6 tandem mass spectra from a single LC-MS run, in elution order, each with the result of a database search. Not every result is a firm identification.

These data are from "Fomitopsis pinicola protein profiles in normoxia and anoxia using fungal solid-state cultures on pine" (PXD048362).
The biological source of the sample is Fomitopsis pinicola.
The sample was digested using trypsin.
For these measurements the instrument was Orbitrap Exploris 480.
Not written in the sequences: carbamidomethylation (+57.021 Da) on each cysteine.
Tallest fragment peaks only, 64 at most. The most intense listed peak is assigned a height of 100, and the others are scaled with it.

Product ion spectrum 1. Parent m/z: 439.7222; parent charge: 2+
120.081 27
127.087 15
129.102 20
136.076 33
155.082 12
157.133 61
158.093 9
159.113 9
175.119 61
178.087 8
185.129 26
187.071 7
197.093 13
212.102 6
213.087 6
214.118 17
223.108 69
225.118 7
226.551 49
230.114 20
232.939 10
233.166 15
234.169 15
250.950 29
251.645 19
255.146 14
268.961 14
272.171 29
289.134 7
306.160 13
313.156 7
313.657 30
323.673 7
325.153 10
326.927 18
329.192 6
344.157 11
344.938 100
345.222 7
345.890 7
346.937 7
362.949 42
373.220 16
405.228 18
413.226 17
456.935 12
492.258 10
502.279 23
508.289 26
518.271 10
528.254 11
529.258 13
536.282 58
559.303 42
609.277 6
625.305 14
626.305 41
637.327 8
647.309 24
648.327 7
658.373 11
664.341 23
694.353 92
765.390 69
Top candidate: [+42.0106]-ATQYTPR
Estimated probability: 99%
Alternative assignments: none
Monoisotopic mass: 877.4294 Da
Error: +0.5 ppm
Protein match: Inorganic pyrophosphatase (FOMPIDRAFT_90256, S8FTS9)
Order taken from the database: none
Peak annotations: 765.390 y6 | 175.119 y1 | 536.282 y4 | 136.076 immonium Y | 272.171 y2 | 647.309 y5-17 | 664.341 y5 | 373.220 y3 | 255.146 y2-17 | 197.093 b2-18 | 325.153 b3-18 | 518.271 y4-18 | 158.093 y1-17 | 323.673 y5-18^2
Likely also present: IKEVTSVGPVMR/3 at m/z 439.25, with 306.160 y2 | 405.228 y3 | 502.279 y4 | 559.303 y5 | 658.373 b6

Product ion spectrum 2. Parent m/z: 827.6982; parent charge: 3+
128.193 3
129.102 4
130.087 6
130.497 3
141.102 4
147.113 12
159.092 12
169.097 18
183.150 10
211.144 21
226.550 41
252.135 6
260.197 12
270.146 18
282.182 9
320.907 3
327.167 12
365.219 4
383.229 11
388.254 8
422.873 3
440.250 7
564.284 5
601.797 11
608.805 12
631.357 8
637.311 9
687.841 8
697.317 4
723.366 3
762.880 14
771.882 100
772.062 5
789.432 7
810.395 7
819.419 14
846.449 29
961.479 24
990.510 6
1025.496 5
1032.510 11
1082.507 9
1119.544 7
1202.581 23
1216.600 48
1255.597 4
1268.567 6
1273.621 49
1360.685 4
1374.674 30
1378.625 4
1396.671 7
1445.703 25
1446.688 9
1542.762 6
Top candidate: GGQM[+15.9949]ASEAVNCSAPDTGNMEVLAR
Estimated probability: 60%
Alternative assignments: none
Peak annotations: 1273.621 y12 | 1202.581 y11 | 601.797 y11^2 | 637.311 y12^2 | 990.510 y9 | 1255.597 y12-18
Likely also present: IPATGPSADGGTGWQIK/2 at m/z 828.42, with 147.113 y1 | 211.144 b2 | 260.197 y2 | 282.182 b3 | 383.229 b4 | 388.254 y3 | 440.250 b5 | 631.357 y5 | 810.395 b9 | 846.449 y8 | 961.479 y9 | 1025.496 b12 | 1032.510 y10 | 1082.507 b13 | 1119.544 y11 | 1216.600 y12 | 1374.674 y14 | 1445.703 y15 | 1542.762 y16

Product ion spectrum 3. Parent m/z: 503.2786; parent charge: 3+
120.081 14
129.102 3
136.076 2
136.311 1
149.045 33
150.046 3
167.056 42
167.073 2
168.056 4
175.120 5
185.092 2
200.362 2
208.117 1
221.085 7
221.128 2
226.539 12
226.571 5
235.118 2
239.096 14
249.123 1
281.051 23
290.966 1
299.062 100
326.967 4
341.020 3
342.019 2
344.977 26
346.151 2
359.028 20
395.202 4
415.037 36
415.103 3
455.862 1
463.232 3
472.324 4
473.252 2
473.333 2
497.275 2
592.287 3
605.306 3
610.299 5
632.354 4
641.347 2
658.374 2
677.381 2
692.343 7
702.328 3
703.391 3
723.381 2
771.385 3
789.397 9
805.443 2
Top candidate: QIRPYFACAILR
Estimated probability: 90%
Alternative assignments: none
Monoisotopic mass: 1506.8129 Da
Error: +0.7 ppm
Protein match: Phenylalanine--tRNA ligase beta subunit (FOMPIDRAFT_1026498, S8DIW7)
Order taken from the database: Q1-Y5, A9-L11
Peak annotations: 120.081 immonium F | 175.120 y1 | 472.324 y4 | 632.354 y5 | 703.391 y6 | 136.076 immonium Y | 641.347 b5-17 | 805.443 b6 | 497.275 prec-18^3 | 658.374 b5

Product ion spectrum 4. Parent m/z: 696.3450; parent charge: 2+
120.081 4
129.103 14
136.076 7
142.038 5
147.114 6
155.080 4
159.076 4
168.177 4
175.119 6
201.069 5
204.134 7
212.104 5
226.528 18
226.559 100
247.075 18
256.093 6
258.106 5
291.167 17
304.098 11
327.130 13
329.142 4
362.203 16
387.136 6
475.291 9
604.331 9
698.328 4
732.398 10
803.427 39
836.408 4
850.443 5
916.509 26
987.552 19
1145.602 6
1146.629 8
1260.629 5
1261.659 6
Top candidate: MDGTALAQEIASGK
Estimated probability: 99%
Alternative assignments: none
Monoisotopic mass: 1390.6762 Da
Error: -0.6 ppm
Protein match: amidase (FOMPIDRAFT_130741, S8EQX9)
Order taken from the database: none
Peak annotations: 803.427 y8 | 916.509 y9 | 987.552 y10 | 247.075 b2 | 291.167 y3 | 362.203 y4 | 129.103 y1-18 | 304.098 b3 | 732.398 y7 | 604.331 y6 | 475.291 y5 | 204.134 y2 | 387.136 b4-18 | 147.114 y1 | 1145.602 y12 | 1260.629 y13 | 159.076 GT internal

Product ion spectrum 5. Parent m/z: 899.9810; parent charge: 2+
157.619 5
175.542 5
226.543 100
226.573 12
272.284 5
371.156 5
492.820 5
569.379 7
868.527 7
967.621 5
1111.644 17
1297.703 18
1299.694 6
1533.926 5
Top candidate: SAETLGEGSVDLAPILAR
Estimated probability: 60%
Alternative assignments: none
Peak annotations: 1297.703 y13 | 1111.644 y11 | 569.379 y5 | 868.527 y8 | 371.156 b4-18

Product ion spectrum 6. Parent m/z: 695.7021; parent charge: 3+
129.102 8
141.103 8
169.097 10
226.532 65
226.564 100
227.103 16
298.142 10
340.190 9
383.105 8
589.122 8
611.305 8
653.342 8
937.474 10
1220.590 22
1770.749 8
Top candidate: APELLEVLPWGKDFEVDK
Estimated probability: 90%
Alternative assignments: none
Monoisotopic mass: 2084.0830 Da
Error: +0.7 ppm
Order taken from the database: A1-P2, L4-E6, V7-L8, P9-W10, G11-K18
Peak annotations: 1220.590 y10 | 937.474 y8 | 298.142 b3 | 169.097 b2 | 129.102 y1-18 | 653.342 b6 | 141.103 a2